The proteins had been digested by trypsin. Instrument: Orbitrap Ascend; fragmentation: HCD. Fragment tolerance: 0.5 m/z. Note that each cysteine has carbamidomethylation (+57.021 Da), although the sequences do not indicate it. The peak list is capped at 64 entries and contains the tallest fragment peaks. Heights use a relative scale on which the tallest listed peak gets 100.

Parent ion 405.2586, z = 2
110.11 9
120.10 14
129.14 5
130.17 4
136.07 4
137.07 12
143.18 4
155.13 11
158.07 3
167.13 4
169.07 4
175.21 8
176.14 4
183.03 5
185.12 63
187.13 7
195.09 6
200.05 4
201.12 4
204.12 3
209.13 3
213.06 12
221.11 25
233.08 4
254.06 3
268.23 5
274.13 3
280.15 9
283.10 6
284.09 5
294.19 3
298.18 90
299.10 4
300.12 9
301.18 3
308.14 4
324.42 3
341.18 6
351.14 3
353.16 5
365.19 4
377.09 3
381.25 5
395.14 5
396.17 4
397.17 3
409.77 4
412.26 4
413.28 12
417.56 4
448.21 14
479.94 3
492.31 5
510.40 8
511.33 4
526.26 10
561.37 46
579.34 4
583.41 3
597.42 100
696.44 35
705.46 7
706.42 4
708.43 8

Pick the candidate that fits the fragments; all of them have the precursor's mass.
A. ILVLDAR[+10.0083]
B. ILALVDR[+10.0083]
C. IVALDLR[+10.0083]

Best fit: C
Matched fragment ions of the b and y series: 3 for A, 6 for B and 9 for C.

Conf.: 99%
Assigned peaks: 167.13 (y1-H2O) | 185.12 (y1 or a2) | 195.09 (b2-H2O) | 213.06 (b2) | 280.15 (y2-H2O) | 298.18 (y2) | 413.28 (y3) | 526.26 (y4) | 579.34 (y5-H2O) | 597.42 (y5) | 696.44 (y6)